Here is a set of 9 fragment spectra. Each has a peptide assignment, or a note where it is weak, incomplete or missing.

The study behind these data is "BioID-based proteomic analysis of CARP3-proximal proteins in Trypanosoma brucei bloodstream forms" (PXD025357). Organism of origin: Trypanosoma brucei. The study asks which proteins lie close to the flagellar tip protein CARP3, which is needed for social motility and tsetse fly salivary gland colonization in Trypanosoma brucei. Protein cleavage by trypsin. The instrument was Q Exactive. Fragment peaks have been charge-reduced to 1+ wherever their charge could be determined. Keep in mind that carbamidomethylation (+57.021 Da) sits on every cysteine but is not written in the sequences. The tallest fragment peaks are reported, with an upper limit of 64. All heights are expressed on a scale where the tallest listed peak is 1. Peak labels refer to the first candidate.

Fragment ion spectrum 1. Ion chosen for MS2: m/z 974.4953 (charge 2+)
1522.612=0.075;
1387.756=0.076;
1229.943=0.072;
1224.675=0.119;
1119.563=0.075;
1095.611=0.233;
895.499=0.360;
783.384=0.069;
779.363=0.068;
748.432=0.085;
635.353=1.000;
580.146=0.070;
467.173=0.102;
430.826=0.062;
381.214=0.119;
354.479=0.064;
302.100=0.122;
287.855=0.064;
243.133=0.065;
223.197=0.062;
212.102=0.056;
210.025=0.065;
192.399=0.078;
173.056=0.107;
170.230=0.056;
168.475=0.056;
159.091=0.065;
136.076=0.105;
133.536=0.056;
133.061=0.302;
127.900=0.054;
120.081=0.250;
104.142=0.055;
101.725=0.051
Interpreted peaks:
120.081 immonium F
136.076 immonium Y
173.056 b2+
243.133 internal-EL
302.100 b3+
635.353 y5+
748.432 y6+
895.499 y7+
1095.611 y9+
Sequence: GDELFYQSLFIPTYVR
Probability: 90%
Other possibilities: none in contention

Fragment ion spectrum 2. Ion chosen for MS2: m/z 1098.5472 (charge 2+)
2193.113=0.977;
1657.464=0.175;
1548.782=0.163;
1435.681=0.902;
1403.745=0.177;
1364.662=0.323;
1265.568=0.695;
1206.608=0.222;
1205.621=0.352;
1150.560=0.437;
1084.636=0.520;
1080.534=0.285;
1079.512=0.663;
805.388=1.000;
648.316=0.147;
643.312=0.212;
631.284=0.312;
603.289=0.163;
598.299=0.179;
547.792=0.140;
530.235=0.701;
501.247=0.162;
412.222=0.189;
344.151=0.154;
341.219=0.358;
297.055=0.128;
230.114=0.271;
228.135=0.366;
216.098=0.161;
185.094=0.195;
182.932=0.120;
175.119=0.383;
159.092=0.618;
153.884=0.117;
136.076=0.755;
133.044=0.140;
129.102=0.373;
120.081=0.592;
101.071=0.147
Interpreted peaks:
120.081 immonium F
159.092 immonium W
175.119 y1+
501.247 b5+
631.284 b6-NH3+
648.316 b6+
1079.512 y9+
1150.560 y10+
1265.568 y11+
1364.662 y12+
1435.681 y13+
1548.782 y14+
Sequence: AMIANFIAVDAPSWVSNFSR
Probability: 90%
Other possibilities: none in contention

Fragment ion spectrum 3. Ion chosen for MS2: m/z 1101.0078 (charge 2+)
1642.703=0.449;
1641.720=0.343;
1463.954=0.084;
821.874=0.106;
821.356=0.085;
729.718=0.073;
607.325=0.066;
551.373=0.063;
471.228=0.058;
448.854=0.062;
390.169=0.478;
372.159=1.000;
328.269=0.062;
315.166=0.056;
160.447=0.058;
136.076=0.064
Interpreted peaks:
372.159 b3-H2O+
390.169 b3+
471.228 b4-H2O+
1641.720 y15+
Sequence: ELM[Oxidation]VAPEGMFTGQSMLCGVK
Probability: 60%
Other possibilities: other (prob. 40%)

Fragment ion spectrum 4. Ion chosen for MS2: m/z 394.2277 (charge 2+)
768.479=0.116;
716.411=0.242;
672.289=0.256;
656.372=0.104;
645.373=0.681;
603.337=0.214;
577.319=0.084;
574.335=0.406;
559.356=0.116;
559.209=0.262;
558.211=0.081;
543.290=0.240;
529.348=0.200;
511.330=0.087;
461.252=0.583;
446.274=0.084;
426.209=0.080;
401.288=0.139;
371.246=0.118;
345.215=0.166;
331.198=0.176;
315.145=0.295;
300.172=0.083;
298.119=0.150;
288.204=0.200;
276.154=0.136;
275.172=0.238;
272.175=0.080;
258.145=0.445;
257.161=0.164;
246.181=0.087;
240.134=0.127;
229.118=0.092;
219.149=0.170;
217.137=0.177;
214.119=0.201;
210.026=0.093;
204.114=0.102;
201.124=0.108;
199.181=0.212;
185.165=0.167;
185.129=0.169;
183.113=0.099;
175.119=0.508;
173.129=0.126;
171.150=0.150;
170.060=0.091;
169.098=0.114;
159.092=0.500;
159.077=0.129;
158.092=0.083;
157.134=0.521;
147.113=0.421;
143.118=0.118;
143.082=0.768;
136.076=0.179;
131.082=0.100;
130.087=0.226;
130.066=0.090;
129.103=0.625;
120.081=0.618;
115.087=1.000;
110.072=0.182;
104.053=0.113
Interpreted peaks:
115.087 a2+
129.103 y1-H2O+
130.087 y1-NH3+
143.082 b2+
147.113 y1+
159.092 immonium W
214.119 b3+
257.161 y2-H2O+
258.145 y2-NH3+
275.172 y2+
461.252 y3+
574.335 y4+
645.373 y5+
716.411 y6+
Sequence: AAALWQK
Probability: 99%
Other possibilities: none in contention

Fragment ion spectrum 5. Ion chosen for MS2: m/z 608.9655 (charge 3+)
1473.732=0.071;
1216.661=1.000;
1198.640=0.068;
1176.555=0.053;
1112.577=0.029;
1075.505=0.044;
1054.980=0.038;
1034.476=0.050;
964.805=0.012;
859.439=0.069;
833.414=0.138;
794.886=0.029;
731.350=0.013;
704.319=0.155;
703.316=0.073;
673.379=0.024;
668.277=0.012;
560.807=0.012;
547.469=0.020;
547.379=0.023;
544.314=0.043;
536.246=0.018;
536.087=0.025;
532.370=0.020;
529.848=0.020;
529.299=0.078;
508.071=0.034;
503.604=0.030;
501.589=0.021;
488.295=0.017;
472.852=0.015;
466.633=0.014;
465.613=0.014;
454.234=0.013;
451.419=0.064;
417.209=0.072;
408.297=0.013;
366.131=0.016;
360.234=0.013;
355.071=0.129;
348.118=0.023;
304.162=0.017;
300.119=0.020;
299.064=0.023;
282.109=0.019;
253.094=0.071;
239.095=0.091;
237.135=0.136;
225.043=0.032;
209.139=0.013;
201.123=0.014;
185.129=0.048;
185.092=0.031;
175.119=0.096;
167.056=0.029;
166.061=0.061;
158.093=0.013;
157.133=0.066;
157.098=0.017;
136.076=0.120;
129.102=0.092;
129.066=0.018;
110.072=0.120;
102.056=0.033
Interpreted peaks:
102.056 immonium E
110.072 immonium H
129.102 y1-H2O+
209.139 a2+
237.135 b2+
360.234 y3+
488.295 y4+
536.246 b5+
673.379 y6+
794.886 y15++
859.439 y8+
1075.505 y10+
1176.555 y11+
1473.732 y14+
Sequence: VHDPSITSEGEGQQGRK
Probability: 99%
Other possibilities: none in contention

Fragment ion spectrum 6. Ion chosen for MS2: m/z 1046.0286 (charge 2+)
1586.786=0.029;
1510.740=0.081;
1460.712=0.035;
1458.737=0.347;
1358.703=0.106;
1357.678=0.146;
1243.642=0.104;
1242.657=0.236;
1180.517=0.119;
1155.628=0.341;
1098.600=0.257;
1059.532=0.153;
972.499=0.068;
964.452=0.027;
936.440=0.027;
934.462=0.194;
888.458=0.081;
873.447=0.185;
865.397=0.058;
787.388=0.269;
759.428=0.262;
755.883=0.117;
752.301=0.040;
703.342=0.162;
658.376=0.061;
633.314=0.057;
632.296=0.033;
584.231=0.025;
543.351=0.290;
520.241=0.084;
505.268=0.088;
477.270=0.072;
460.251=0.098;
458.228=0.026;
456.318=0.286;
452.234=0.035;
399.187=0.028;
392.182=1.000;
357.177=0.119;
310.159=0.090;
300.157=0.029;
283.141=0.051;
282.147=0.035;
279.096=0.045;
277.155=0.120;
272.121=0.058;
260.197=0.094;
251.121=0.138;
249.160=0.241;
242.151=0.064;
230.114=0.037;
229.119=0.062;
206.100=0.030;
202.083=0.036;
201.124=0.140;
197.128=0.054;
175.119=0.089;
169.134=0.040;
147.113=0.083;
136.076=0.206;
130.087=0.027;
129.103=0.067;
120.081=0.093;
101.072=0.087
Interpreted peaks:
101.072 immonium Q
129.103 y1-H2O+
130.087 y1-NH3+
136.076 immonium Y
147.113 y1+
169.134 internal-PV-CO
197.128 internal-PV
201.124 internal-DL-CO
229.119 internal-DL
230.114 internal-QT
242.151 internal-LQ
249.160 a2+
260.197 y2+
277.155 b2+
279.096 internal-YD
357.177 internal-DLQ
392.182 b3+
399.187 internal-DSPV
456.318 y4+
458.228 internal-DLQT
477.270 a4+
505.268 b4+
520.241 internal-YDLQ
543.351 y5+
658.376 y6+
759.428 y7+
888.458 y8+
936.440 b8+
1098.600 y10+
1155.628 y11+
1242.657 y12+
1357.678 y13+
1458.737 y14+
1586.786 y15+
Sequence: LYDLQTDSGPLETDSPVLK
Probability: 99%
Other possibilities: none in contention

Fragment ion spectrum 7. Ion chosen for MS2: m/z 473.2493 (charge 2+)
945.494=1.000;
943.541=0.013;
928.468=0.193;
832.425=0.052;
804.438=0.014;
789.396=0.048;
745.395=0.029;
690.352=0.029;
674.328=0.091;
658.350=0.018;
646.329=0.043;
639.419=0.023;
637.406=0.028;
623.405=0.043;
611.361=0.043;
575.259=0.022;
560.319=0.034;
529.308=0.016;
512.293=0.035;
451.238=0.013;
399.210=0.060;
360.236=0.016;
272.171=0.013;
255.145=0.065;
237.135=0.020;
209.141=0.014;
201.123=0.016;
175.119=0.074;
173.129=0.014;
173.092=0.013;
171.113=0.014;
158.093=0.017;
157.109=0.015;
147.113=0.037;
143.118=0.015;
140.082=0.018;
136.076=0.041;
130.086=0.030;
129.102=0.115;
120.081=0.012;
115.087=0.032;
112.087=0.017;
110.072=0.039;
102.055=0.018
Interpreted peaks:
102.055 immonium E
112.087 immonium R-NH3
157.109 y1-H2O+
158.093 y1-NH3+
175.119 y1+
255.145 y2-NH3+
272.171 y2+
529.308 y5+
575.259 b5+
646.329 a6+
658.350 y6+
674.328 b6+
789.396 y7+
945.494 precursor+
Sequence: RMETGVPR
Probability: 90%
Other possibilities: none in contention

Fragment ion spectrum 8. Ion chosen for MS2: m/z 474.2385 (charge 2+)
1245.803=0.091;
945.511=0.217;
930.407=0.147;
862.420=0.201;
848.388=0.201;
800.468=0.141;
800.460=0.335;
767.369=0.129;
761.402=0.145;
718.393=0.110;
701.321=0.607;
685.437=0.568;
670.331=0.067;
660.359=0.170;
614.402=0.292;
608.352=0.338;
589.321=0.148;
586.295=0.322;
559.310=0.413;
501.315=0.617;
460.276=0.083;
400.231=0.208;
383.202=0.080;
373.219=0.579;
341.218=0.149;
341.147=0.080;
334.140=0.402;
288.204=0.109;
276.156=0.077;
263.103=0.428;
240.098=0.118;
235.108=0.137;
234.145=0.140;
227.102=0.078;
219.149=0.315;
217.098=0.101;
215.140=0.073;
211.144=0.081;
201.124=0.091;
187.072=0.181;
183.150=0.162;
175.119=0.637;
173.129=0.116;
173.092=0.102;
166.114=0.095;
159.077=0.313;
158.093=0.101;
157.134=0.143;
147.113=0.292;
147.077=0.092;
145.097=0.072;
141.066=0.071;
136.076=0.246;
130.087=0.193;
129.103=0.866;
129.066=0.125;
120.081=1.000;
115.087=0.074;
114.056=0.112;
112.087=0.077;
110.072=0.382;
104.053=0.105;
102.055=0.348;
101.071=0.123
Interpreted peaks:
102.055 immonium E
129.103 y1-H2O+
130.087 y1-NH3+
147.113 y1+
159.077 a2+
187.072 b2+
276.156 y2+
341.147 b4-H2O+
460.276 y4+
589.321 y5+
660.359 y6+
761.402 y7+
Sequence: DATAEIAEK
Probability: 90%
Other possibilities: none in contention

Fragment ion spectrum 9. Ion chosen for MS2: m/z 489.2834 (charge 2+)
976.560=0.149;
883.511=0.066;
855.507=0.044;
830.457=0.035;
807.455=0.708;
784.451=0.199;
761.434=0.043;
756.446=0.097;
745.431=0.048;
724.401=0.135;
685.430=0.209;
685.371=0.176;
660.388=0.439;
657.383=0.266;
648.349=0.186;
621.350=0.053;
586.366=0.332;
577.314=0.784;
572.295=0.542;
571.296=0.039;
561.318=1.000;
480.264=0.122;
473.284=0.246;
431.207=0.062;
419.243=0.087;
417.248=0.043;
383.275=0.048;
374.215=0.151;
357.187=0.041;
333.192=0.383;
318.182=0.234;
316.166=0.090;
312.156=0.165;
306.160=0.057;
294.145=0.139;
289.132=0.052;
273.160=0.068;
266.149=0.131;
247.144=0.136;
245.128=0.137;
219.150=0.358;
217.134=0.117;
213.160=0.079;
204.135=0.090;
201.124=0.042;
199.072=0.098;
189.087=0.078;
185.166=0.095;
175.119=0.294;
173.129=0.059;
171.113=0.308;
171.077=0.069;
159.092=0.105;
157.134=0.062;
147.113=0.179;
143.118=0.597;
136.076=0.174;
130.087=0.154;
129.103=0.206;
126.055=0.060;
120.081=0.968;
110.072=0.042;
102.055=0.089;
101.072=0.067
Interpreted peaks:
120.081 immonium F
143.118 a2+
171.113 b2+
175.119 y1+
289.132 y2-NH3+
306.160 y2+
318.182 b3+
417.248 b4+
419.243 y3+
561.318 y5+
660.388 y6+
807.455 y7+
Sequence: AVFVAALMR
Probability: 98%
Other possibilities: none in contention